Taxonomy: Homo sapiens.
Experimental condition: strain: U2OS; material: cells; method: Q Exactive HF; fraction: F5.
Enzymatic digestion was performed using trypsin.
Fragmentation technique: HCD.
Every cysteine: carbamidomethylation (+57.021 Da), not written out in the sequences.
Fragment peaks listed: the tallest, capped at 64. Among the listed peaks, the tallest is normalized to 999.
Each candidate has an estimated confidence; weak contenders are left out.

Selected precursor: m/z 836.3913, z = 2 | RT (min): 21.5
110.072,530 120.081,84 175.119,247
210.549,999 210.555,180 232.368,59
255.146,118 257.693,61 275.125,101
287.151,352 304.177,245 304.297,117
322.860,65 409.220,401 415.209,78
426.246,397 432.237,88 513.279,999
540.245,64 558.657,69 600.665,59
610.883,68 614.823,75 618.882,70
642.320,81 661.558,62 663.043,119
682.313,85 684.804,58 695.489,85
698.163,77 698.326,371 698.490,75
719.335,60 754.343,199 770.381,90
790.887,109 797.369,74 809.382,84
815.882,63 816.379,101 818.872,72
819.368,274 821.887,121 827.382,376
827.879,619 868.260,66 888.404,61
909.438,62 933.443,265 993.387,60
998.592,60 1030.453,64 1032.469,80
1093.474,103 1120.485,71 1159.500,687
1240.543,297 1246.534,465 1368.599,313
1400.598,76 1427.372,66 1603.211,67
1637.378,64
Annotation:
120.081 imm(F)
175.119 y1
255.146 y2-NH3
287.151 b2-NH3
304.177 b2
409.220 y4-NH3
415.209 b3-NH3
426.246 y4
432.237 b3
513.279 y5
642.320 y6
684.804 y11(2+)
754.343 y12-NH3(2+)
770.381 y7
827.382 p-H2O(2+)
827.879 p-NH3(2+)
933.443 y8
1030.453 b7
1093.474 y9
1159.500 b8
1240.543 y10
1246.534 b9
1368.599 y11
1400.598 b11
Putative peptide: FRQFCYQESPGPR
Estimated confidence: 99%
Close rivals: none found
Mods: only the fixed ones
Monoisotopic mass: 1670.7624 Da
Precursor mass error: +3.4 ppm
Share of listed intensity explained: 57%
Bond coverage: 10 of 12
Organism: Homo sapiens
Precursor neutral mass: 1670.768 Da